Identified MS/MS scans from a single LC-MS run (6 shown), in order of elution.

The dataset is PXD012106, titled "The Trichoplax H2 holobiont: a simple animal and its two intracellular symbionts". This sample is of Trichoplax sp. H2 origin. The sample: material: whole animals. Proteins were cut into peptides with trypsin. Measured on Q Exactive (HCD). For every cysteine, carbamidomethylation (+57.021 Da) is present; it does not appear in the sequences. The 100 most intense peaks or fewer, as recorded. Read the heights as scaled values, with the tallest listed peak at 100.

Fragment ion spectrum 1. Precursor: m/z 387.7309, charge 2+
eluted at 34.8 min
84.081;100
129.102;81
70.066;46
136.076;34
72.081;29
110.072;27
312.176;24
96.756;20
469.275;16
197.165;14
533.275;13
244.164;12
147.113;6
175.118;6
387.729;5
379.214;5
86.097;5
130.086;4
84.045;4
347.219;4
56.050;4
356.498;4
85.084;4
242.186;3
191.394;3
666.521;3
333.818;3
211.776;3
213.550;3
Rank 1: KIAAM[Oxidation]PK
Reliability: 95%
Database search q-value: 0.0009; Protein match: Adenosine kinase (TRIADDRAFT_50549, B3S1W1); Precursor neutral mass: 773.447 Da
Assignments:
imm. P 70.066
imm. K-NH3 84.081
imm. K-NH3 iso1 85.084
imm. L/I 86.097
y1-H2O 129.102
y1-NH3 130.086
y1 147.113
b2 242.186
y2 244.164
precursor-NH3++ 379.214
precursor++ 387.729
y5-CH4SO 469.275
y5 533.275

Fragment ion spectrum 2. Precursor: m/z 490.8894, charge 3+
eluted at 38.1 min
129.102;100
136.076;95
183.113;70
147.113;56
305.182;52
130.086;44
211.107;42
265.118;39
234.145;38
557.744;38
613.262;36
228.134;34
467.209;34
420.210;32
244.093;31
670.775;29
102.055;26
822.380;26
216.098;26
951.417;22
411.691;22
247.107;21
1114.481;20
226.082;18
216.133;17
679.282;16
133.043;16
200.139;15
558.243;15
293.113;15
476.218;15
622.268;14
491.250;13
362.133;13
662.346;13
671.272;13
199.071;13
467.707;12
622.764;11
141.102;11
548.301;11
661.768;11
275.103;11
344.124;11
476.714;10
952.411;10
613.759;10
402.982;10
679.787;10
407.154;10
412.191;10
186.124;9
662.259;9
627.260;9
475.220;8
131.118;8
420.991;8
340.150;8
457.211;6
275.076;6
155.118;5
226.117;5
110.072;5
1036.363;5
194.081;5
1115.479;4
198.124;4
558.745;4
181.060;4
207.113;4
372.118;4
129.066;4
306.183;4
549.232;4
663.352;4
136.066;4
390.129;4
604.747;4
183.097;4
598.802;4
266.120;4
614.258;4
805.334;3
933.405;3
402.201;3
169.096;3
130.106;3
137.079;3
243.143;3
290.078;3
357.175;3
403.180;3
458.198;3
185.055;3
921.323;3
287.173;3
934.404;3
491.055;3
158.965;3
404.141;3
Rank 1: LNEYECNKDASK
Reliability: 99%
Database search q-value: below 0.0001; Protein match: ERAP1-like C-terminal domain-containing protein (TRIADDRAFT_55462, B3RUY9); Precursor neutral mass: 1469.646 Da
Assignments:
imm. E 102.055
y1-H2O 129.102
y1-NH3 130.086
y1-H2O iso1 130.106
imm. C(cam) 133.043
imm. Y 136.076
imm. Y iso1 137.079
y1 147.113
a2 200.139
b2-NH3 211.107
NE-CO internal 216.098
y2-H2O 216.133
NE-H2O internal 226.082
b2 228.134
y2 234.145
NK internal 243.143
NE internal 244.093
EY-CO internal 265.118
EY-CO internal iso1 266.120
EY-H2O internal 275.103
y3-H2O 287.173
EC internal 290.078
EY internal 293.113
y3 305.182
y3 iso1 306.183
b3-NH3 340.150
b3 357.175
y4-H2O 402.201
y4-NH3 403.180
NEY internal 407.154
y7++ 411.691
y7++ iso1 412.191
y4 420.210
y8-H2O++ 467.209
y8-H2O++ iso1 467.707
y5 548.301
y9-NH3++ 549.232
y9++ 557.744
y9++ iso1 558.243
y9++ iso2 558.745
y10-H2O++ 613.262
y10-H2O++ iso1 613.759
y10-H2O++ iso2 614.258
y10++ 622.268
y10++ iso1 622.764
y6 662.346
y6 iso1 663.352
y11-NH3++ 670.775
y11-NH3++ iso1 671.272
y11++ 679.282
y11++ iso1 679.787
y7 822.380
y8-H2O 933.405
y8-H2O iso1 934.404
y8 951.417
y9 1114.481
y9 iso1 1115.479

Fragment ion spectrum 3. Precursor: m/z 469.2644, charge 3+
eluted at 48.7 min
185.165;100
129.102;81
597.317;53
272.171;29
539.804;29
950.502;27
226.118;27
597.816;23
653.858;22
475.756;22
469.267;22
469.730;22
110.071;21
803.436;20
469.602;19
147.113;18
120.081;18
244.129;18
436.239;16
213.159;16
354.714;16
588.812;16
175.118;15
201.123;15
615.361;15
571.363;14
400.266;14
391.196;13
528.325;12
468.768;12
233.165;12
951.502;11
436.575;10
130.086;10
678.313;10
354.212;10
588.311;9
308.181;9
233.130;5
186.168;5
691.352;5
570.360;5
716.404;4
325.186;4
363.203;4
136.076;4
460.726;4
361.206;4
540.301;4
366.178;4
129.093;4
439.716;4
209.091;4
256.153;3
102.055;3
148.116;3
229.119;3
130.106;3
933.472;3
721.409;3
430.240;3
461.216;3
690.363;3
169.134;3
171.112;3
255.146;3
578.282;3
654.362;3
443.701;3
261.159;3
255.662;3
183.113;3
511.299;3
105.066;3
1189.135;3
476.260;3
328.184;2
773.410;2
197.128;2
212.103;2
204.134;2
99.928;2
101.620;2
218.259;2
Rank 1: VIDKFSTSQKPR
Reliability: 99%
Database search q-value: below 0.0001; Protein match: Glycosyl hydrolase family 13 catalytic domain-containing protein (TRIADDRAFT_52838, B3RKN9); Precursor neutral mass: 1404.771 Da
Assignments:
imm. F 120.081
y1 175.118
a2 185.165
a2 iso1 186.168
ID-CO internal 201.123
b2 213.159
ID internal 229.119
DK internal 244.129
y2-NH3 255.146
y4-NH3++ 256.153
y2 272.171
y5++ 308.181
b3 328.184
QKP internal 354.212
KFS internal 363.203
DKF internal 391.196
y3 400.266
y11+++ 436.239
y11+++ iso1 436.575
precursor+++ 469.267
precursor+++ iso1 469.602
y8++ 475.756
y8++ iso1 476.260
y4-NH3 511.299
y4 528.325
y9++ 539.804
y9++ iso1 540.301
y10-H2O++ 588.311
y10++ 597.317
y10++ iso1 597.816
y5 615.361
y11++ 653.858
y11++ iso1 654.362
y6 716.404
y7 803.436
y8-NH3 933.472
y8 950.502
y8 iso1 951.502

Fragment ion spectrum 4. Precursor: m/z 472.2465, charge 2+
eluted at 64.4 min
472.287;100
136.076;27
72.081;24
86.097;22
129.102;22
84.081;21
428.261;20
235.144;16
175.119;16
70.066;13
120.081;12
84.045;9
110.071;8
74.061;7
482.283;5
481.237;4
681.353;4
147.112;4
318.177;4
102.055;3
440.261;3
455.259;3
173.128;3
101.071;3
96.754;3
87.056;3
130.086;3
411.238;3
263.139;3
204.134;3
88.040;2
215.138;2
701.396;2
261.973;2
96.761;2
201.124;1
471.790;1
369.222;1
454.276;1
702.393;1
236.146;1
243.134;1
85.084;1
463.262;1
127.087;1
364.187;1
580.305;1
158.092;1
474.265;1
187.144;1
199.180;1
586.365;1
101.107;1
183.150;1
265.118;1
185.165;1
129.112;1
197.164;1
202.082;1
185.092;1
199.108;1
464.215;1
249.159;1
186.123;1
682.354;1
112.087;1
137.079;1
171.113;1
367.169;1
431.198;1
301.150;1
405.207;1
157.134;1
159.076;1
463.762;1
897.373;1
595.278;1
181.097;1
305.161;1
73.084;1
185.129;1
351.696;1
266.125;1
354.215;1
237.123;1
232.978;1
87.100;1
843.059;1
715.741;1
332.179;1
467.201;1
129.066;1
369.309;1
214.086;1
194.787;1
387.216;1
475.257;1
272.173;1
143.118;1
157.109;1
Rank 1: VYTVYNGK
Reliability: 99%
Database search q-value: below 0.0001; Precursor neutral mass: 942.478 Da
Assignments:
imm. V 72.081
imm. V iso1 73.084
imm. T 74.061
imm. K-NH3 84.081
imm. K-NH3 iso1 85.084
imm. N 87.056
imm. K 101.107
y1-H2O 129.102
y1-NH3 130.086
imm. Y 136.076
imm. Y iso1 137.079
y1 147.112
y2-H2O 186.123
y2 204.134
a2 235.144
a2 iso1 236.146
b2 263.139
y3-NH3 301.150
y3 318.177
y6-H2O++ 332.179
b3 364.187
b4 463.262
y4-NH3 464.215
y4 481.237
y5 580.305
y6 681.353
y6 iso1 682.354

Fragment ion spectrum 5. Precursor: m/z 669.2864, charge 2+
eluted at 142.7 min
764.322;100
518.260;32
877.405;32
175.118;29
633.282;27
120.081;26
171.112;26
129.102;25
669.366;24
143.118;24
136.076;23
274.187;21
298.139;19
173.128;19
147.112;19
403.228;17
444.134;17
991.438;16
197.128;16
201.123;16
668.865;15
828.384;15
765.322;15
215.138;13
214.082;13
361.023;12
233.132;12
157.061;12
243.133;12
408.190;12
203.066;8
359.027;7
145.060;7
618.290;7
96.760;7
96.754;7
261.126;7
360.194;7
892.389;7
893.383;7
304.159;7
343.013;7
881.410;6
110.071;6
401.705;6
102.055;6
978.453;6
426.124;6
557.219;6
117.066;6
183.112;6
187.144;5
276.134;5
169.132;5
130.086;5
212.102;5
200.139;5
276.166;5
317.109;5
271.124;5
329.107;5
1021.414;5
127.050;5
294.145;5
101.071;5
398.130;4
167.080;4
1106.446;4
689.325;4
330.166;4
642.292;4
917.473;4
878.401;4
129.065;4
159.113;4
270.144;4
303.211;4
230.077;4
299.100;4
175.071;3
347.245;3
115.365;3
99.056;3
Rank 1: GSSDNIMDDVER
Reliability: 99%
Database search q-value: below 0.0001; Protein match: T-complex protein 1 subunit theta (TRIADDRAFT_25783, B3RYD2); Precursor neutral mass: 1336.558 Da
Assignments:
imm. E 102.055
a2 117.066
b2-H2O 127.050
b2 145.060
y1 175.118
b3-H2O 214.082
SDN-H2O internal 299.100
y2 304.159
SDN internal 317.109
b4-H2O 329.107
y3 403.228
b5-NH3 444.134
y4 518.260
b6-NH3 557.219
y5 633.282
y6 764.322
y6 iso1 765.322
y7 877.405
y7 iso1 878.401

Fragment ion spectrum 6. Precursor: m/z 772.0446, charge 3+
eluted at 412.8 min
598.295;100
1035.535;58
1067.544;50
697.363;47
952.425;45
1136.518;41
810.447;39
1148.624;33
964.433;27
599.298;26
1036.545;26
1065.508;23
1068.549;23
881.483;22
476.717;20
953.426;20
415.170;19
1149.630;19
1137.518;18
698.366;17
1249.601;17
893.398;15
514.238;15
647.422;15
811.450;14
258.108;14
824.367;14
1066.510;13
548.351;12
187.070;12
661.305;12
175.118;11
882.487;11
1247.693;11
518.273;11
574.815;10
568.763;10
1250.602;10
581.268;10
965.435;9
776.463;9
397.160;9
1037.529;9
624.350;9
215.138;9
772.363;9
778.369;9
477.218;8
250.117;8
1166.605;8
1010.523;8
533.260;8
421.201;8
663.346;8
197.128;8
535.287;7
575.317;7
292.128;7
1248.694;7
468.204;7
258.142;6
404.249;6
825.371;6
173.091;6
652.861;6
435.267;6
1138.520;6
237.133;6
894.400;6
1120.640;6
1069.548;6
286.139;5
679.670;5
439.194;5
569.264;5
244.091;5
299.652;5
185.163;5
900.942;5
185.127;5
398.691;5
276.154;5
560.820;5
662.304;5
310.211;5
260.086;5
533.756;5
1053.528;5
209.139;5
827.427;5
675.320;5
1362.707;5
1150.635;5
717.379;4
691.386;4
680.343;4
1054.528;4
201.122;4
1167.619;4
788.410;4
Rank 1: NYHVFYQILTAADDQMKEK
Reliability: 99%
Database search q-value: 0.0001; Protein match: Myosin motor domain-containing protein (TRIADDRAFT_20764, B3RQ46); Precursor neutral mass: 2313.112 Da
Assignments:
a2 250.117
AAD internal 258.108
y2-H2O 258.142
y2 276.154
b3-H2O 397.160
y3 404.249
b3 415.170
FYQ internal 439.194
b7-NH3++ 468.204
b7++ 476.717
b7++ iso1 477.218
b4 514.238
b8++ 533.260
y4 535.287
y10++ 568.763
y10++ iso1 569.264
b5 661.305
b5 iso1 662.304
y5 663.346
y17+++ 679.670
y6 778.369
b6 824.367
b6 iso1 825.371
y7 893.398
y7 iso1 894.400
y15++ 900.942
b7 952.425
b7 iso1 953.426
y8 964.433
y8 iso1 965.435
b8 1065.508
b8 iso1 1066.510
y10 1136.518
y10 iso1 1137.518
y10 iso2 1138.520
y11 1249.601
y11 iso1 1250.602
Further peaks fit a co-eluting peptide: ALLHLVESGDLVGEALVPYYR/3 at m/z 772.09, with y1 175.118, b2 185.127, b4 435.267, b5 548.351, y4 598.295, b6 647.422, y5 697.363, b7 776.463, y6 810.447, y7 881.483, y8 1010.523, b10 1035.535, y9 1067.544, b11 1148.624, y10 1166.605, b12 1247.693